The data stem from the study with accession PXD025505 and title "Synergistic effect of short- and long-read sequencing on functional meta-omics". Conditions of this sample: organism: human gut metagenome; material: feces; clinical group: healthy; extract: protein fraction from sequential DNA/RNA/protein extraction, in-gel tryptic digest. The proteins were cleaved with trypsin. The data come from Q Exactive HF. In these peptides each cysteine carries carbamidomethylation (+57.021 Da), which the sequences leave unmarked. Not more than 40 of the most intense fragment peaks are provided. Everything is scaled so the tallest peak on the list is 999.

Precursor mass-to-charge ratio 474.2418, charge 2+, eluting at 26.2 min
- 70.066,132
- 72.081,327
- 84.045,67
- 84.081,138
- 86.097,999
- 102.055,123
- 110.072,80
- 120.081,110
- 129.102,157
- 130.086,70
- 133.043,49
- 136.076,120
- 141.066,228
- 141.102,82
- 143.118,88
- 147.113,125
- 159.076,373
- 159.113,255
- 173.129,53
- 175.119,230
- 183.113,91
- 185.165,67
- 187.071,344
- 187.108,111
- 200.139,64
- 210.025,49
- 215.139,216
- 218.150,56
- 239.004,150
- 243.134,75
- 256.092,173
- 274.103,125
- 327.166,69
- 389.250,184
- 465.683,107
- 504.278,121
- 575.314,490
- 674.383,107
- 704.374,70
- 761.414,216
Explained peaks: 86.097: L/I immonium; 575.314: y(5); 159.076: a(2); 187.071: b(2); 72.081: V immonium; 159.113: internal SV-CO; 175.119: y(1); 761.414: y(7); 215.139: internal TI; 389.250: y(3); 256.092: b(3)-H2O; 274.103: b(3); 102.055: E immonium; 504.278: y(4); 187.108: internal SV; 674.383: y(6); 84.045: E-H2O immonium
ID: GESVADTIR
Estimated probability: 99%
PTMs: none
Chemical formula: C38H66N12O16
Calculated mass: 946.4720 Da
Error: -3.1 ppm
Explained intensity: 67%
Cleavages seen: 6 of 8
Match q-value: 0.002
Precursor neutral mass: 946.469 Da
Order taken from the database: G1-E2, T7-I8